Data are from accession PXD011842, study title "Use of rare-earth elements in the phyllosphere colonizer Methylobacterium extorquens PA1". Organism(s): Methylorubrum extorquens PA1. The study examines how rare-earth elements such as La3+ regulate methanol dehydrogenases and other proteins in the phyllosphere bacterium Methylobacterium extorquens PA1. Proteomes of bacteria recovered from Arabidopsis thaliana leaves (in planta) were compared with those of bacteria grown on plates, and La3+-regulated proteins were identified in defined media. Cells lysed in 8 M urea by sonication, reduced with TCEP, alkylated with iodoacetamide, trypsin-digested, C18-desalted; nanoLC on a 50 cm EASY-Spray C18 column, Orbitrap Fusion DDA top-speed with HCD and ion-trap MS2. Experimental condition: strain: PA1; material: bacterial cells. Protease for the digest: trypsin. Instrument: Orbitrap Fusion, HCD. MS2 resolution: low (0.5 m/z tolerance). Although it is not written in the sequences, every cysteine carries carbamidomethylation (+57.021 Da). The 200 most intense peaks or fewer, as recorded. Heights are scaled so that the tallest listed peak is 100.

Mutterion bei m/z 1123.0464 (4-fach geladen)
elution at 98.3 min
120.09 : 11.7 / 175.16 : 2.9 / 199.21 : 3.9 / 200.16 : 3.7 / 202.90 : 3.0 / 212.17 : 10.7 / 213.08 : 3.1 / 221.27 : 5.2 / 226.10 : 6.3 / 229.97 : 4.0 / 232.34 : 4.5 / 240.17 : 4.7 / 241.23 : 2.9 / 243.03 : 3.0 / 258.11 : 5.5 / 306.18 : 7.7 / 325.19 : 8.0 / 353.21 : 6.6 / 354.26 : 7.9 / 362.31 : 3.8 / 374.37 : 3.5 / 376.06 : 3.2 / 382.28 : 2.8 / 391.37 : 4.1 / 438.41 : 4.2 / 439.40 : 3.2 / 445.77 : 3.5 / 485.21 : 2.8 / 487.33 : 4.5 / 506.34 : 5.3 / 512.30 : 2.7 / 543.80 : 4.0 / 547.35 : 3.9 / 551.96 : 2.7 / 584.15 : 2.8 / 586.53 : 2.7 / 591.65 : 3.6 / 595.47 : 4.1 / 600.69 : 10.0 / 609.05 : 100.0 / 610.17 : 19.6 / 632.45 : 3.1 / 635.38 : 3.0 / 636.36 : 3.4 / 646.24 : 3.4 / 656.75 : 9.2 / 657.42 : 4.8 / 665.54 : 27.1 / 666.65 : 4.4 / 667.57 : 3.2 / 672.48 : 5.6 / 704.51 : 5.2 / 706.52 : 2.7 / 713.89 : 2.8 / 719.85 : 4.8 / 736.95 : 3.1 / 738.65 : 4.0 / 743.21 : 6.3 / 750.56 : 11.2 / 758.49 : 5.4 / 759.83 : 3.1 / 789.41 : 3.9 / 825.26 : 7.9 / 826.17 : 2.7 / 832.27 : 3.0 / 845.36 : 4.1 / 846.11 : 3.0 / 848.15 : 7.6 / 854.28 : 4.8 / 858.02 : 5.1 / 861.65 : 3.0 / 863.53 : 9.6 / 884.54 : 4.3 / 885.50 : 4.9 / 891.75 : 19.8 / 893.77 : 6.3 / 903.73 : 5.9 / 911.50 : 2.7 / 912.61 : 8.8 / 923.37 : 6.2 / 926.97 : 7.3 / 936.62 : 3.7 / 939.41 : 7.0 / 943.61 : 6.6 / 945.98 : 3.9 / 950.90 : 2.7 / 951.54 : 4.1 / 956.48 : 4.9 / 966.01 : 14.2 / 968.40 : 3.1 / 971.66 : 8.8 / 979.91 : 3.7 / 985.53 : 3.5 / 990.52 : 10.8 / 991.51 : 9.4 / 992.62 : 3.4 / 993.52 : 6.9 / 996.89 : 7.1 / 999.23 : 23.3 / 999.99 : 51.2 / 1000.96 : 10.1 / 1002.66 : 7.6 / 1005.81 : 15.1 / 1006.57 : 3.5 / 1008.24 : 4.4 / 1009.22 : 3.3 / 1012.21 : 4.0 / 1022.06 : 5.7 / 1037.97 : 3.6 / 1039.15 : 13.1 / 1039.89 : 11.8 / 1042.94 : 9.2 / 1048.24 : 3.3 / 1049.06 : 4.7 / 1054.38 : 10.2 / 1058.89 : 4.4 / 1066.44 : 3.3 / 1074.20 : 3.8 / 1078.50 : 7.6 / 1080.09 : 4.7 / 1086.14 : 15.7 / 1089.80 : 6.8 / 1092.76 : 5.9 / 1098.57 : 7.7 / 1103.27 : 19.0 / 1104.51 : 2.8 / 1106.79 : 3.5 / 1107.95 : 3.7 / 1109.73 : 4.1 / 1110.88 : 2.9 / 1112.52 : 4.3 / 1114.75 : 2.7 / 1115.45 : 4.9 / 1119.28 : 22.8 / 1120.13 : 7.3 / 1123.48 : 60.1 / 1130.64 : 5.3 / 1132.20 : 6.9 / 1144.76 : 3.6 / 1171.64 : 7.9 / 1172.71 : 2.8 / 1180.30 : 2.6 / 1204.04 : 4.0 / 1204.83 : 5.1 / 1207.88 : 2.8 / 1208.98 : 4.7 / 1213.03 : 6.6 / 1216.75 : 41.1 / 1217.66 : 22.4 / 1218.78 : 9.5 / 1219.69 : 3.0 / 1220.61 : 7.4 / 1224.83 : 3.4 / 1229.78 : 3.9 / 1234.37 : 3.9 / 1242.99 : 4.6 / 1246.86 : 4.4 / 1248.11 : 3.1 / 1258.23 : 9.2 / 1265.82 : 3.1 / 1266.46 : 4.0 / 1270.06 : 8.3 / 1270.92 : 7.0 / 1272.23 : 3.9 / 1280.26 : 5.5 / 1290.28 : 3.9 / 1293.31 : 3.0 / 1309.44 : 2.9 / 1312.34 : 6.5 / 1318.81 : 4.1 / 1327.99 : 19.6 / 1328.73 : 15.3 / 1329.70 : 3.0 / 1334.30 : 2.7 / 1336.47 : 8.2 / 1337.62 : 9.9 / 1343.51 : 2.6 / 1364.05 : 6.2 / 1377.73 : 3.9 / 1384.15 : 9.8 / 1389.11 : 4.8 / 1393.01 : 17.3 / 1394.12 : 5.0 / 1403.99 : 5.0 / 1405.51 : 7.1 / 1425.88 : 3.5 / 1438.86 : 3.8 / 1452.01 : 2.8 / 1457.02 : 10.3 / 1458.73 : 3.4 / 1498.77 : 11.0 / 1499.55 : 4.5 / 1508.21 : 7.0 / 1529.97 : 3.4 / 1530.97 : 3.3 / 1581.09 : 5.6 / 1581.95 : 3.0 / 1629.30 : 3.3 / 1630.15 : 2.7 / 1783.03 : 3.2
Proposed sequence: QEAAGVYEQGGRPELAESERAEAEIIQTFLPQQLDEAEMR
Confidence: near certain
Chemical formula: C191H302N54O69S
Precursor mass error: +1.4 ppm
Bond coverage: 10 of 39
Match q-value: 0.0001
Organism: Methylorubrum extorquens
Labelled peaks:
609.05 → y10²⁺
1216.75 → y10
665.54 → y11²⁺
1217.66 → y10 iso1
1393.01 → b26²⁺
120.09 → Imm-F
750.56 → y6
1457.02 → b27²⁺
1054.38 → b29³⁺
863.53 → y7
971.66 → b27³⁺
1336.47 → b25²⁺
506.34 → y4
1246.86 → b12
635.38 → y5